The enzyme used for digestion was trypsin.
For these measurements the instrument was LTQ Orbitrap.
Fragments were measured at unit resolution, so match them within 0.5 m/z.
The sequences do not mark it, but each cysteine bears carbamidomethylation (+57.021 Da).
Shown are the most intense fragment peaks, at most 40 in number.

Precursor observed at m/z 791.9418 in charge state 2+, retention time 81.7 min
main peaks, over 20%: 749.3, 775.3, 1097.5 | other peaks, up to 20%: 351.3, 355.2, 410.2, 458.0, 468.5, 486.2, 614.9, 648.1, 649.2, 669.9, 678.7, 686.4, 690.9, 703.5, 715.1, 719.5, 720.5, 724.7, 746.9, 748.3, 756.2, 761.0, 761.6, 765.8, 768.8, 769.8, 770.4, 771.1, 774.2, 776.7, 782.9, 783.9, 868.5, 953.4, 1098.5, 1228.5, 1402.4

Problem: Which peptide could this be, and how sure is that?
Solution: LLQMPSVVNYSGLR[+6.0201] (confidence 99%)

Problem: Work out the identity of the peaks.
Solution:
* 351.3 = y3
* 355.2 = b3
* 486.2 = b4
* 614.9 = y11++
* 669.9 = y12-H2O++
* 678.7 = y12++
* 715.1 = y6
* 782.9 = precursor-H2O++
* 868.5 = b8
* 1097.5 = y10
* 1098.5 = y10 isotope
* 1228.5 = y11

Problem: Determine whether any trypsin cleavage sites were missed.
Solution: None were missed.